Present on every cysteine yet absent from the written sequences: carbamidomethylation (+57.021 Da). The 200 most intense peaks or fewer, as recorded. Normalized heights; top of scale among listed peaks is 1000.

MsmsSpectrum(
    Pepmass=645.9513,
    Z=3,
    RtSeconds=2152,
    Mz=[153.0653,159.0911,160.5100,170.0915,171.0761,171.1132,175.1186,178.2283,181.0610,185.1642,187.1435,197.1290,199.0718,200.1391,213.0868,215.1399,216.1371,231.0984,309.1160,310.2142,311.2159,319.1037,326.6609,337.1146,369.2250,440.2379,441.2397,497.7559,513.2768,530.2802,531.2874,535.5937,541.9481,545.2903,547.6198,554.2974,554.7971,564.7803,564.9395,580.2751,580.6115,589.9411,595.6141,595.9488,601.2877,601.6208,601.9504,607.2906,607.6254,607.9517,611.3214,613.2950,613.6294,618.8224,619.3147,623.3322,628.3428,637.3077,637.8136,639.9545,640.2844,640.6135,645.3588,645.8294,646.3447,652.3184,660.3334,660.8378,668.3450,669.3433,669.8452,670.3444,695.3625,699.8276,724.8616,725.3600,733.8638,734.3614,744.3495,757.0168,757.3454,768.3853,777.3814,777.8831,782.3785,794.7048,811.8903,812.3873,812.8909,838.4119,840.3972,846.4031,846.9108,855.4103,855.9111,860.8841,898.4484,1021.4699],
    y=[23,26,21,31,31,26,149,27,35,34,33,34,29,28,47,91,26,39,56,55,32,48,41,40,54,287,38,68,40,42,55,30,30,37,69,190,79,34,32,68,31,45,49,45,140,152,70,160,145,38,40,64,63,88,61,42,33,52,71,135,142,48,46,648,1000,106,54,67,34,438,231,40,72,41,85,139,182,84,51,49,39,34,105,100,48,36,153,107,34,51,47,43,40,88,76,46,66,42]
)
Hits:
#1 QSS[Phospho]SETELRWPDHQR [80%]
#2 QSSS[Phospho]ETELRWPDHQR [20%]
Protein: cAMP-regulated phosphoprotein 21 (Arpp21, Q9DCB4)
Position in protein: 344-358
Organism: Mus musculus
Annotation, taking the likeliest candidate: 175.1186 = y1+; 440.2379 = y3+; 652.3184 = y5+; 326.6609 = y5++; 838.4119 = y6+; 497.7559 = y7++; 554.2974 = y8++; 618.8224 = y9++; 669.3433 = y10++; 733.8638 = y11++; 777.3814 = y12++; 860.8841 = y13++; 545.2903 = y8-H2O++; 660.3334 = y10-H2O++; 660.8378 = y10-NH3++; 724.8616 = y11-H2O++; 725.3600 = y11-NH3++; 768.3853 = y12-H2O++; 811.8903 = y13-H3PO4++; 855.4103 = y14-H3PO4++; 199.0718 = b2-NH3+; 699.8276 = b12-H3PO4++; 613.2950 = parent-H3PO4+++; 639.9545 = parent-H2O+++; 213.0868 = int. PD; 231.0984 = int. ET; 159.0911 = immonium W; 441.2397 = y3+ isotope; 554.7971 = y8++ isotope; 613.6294 = parent-H3PO4+++ isotope; 640.2844 = parent-H2O+++ isotope; 640.6135 = parent-H2O+++ 2nd isotope; 669.8452 = y10++ isotope; 670.3444 = y10++ 2nd isotope; 734.3614 = y11++ isotope; 777.8831 = y12++ isotope; 812.3873 = y13-H3PO4++ isotope; 812.8909 = y13-H3PO4++ 2nd isotope; 855.9111 = y14-H3PO4++ isotope

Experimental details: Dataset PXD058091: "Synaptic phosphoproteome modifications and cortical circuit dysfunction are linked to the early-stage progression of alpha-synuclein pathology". The biological material was derived from Mus musculus. The sample: strain: C57; material: sensorimotor cortex homogenate; treatment: alpha-synuclein preformed fibrils; time: 3 months post-injection; extract: phosphopeptide enrichment (PolyMAC). Digestion: trypsin. The measurements used Orbitrap Fusion Lumos as the mass spectrometer and HCD for fragmentation.